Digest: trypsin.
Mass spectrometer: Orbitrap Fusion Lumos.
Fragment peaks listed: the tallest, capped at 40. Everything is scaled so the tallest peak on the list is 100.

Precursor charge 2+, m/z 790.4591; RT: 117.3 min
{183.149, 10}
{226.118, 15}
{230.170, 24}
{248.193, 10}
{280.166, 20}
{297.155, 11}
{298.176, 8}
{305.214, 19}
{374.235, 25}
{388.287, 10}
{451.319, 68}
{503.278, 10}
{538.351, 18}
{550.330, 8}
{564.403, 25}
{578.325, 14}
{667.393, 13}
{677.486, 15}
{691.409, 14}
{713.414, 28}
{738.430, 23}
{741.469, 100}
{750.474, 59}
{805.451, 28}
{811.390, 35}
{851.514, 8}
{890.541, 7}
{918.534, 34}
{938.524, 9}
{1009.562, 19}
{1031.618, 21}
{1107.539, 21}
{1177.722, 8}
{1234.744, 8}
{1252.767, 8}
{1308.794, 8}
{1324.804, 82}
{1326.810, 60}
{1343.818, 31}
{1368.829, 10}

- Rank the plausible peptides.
  [TMTpro]-S[Phospho]GFLNLIK[TMTpro]
How sure: firm, 99%

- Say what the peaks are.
  451.32 y1 +K[TMTpro], 564.40 y2 +I, 677.49 y3 +L, 578.33 b3-H3PO4, 691.41 b4-H3PO4, 805.45 b5-H3PO4, 918.53 b6-H3PO4, 1031.62 b7-H3PO4, 741.47 parent-H3PO4(2+), 305.21 tag ion